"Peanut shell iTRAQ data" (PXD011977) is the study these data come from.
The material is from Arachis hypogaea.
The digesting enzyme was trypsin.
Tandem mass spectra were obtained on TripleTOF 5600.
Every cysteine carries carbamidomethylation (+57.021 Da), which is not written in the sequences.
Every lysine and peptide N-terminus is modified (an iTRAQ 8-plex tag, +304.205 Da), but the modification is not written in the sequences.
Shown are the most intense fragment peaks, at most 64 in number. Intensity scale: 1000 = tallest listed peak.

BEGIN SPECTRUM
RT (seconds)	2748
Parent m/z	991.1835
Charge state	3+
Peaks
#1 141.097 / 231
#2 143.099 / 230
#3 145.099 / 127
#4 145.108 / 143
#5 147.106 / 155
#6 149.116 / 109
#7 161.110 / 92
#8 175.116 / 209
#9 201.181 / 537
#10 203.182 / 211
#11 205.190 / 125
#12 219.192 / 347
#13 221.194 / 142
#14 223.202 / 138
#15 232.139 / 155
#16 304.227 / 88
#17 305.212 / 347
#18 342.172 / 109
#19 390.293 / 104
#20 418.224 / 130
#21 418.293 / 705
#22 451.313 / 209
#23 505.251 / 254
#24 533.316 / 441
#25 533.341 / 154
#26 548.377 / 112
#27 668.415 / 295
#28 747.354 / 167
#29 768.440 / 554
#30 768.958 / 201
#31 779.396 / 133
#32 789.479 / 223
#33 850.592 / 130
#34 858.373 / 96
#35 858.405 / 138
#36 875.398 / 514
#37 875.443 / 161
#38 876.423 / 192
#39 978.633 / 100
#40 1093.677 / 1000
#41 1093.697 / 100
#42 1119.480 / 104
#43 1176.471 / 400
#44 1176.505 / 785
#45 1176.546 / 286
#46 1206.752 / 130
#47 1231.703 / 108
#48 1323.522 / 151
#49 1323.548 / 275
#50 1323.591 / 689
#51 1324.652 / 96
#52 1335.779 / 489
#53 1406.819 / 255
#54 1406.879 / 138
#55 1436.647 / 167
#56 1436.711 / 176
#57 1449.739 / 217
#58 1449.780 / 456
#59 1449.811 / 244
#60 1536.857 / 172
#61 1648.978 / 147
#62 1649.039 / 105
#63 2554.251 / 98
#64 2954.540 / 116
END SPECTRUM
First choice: IKQDIEAELFGEDQNQSWGR
Reliability: almost certain
Modified residues: only the fixed ones
Monoisotopic mass: 2970.5297 Da
Precursor mass error: -0.3 ppm
Backbone bonds with an ion: 17 of 19
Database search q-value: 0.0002
Measured neutral mass: 2970.529 Da
Ions assigned: b4 (1093.677), y10 (1176.505), b1 (418.293), y11 (1323.591), b8++ (768.440), y7 (875.398), b6 (1335.779), intact tag (305.212), b6++ (668.415), b7 (1406.819), y4 (505.251), y1 (175.116), y12 (1436.647), y6 (747.354), y2 (232.139), b9 (1648.978), b5 (1206.752), y3 (418.224), b2 (850.592), y9 (1119.480), a1 (390.293), b3 (978.633), y19 (2554.251), y7-NH3 (858.373)